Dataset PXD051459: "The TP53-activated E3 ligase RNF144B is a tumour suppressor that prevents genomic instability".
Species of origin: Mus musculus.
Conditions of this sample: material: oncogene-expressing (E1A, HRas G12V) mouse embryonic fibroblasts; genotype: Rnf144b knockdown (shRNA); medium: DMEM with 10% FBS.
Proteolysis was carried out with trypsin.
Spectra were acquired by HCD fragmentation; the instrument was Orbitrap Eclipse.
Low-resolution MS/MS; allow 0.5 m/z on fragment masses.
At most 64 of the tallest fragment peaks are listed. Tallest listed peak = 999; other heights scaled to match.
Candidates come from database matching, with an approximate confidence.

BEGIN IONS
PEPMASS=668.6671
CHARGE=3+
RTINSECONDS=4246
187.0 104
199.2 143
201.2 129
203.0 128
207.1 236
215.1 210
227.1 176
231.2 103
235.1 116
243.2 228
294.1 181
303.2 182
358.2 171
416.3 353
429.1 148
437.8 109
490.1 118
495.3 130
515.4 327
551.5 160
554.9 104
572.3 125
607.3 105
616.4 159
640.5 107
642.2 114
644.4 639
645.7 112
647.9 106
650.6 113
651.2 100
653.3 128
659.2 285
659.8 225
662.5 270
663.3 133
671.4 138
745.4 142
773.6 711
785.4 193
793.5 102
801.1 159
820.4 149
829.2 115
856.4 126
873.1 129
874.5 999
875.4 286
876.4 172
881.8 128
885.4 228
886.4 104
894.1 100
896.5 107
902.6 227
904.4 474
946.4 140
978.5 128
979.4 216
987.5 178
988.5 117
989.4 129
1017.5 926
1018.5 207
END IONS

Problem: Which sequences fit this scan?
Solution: {"SFISHC[Carbamidomethyl]GDLLTEEVIQR": "high, 99%"}

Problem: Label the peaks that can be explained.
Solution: 207.1 a2; 235.1 b2; 303.2 y2; 416.3 y3; 437.8 y7++; 515.4 y4; 572.3 b5; 607.3 b11-H2O++; 616.4 b11++; 644.4 y5; 745.4 b13++; 773.6 y6; 785.4 y13++; 829.2 y14++; 874.5 y7; 875.4 y7 isotope; 904.4 b8; 987.5 y8; 988.5 y8 isotope; 1017.5 b9; 1018.5 b9 isotope

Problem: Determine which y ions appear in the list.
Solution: y2, y3, y4, y5, y6, y7, y8, y13 and y14.